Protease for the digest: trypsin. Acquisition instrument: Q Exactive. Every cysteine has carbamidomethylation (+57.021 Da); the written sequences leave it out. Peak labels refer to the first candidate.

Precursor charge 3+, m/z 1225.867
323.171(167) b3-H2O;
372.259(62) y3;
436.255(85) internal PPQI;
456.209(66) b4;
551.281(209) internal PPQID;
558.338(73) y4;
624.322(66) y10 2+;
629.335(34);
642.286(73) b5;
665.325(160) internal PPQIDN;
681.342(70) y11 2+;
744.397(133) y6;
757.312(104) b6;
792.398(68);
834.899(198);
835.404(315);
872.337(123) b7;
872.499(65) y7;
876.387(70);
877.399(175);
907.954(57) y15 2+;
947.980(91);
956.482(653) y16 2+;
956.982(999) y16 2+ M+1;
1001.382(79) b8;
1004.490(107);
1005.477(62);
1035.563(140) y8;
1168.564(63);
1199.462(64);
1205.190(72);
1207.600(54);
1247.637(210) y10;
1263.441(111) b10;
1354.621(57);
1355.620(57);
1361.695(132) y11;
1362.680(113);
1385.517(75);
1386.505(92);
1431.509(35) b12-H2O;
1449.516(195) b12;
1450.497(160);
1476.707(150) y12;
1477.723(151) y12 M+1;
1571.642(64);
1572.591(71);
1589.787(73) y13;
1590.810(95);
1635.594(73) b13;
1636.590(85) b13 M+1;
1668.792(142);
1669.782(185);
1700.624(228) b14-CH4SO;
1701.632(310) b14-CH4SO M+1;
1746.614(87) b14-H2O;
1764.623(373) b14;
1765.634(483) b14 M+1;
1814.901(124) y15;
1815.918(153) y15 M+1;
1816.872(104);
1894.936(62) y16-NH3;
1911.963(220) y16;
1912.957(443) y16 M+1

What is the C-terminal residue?
The residue is lysine (K).

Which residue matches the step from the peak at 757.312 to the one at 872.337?
gap=115.025; residue=aspartate (D); residue mass=115.027

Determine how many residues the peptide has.
Residue count: 30.

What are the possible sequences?
- KPDDWDDEM[Oxidation]DGEWEPPQIDNPDYKGEWKPK | near certain, 99%

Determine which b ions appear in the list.
b4, b5, b6, b7, b8, b10, b12, b13 and b14.

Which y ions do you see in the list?
y3, y4, y6, y7, y8, y10, y11, y12, y13, y15 and y16.